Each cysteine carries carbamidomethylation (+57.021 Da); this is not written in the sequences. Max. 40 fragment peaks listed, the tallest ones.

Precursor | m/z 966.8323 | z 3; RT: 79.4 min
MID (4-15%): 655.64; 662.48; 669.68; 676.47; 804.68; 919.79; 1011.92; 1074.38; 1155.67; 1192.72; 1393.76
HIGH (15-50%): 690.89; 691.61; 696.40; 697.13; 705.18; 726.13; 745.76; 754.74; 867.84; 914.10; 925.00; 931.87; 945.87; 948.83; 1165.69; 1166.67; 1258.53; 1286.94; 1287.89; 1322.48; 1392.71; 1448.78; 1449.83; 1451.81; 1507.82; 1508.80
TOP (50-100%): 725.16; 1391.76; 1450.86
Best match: none found
Measured neutral mass: 2897.475 Da

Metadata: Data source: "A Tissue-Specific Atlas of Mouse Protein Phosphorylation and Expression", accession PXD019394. The sample was prepared from Mus musculus. The sample: run type: fraction series; material: brain; extract: whole proteome, in-gel tryptic digest; fraction: 7. Cleavage enzyme: trypsin. Instrument: LTQ Orbitrap; fragmentation: CID. MS2 resolution: low (0.5 m/z tolerance).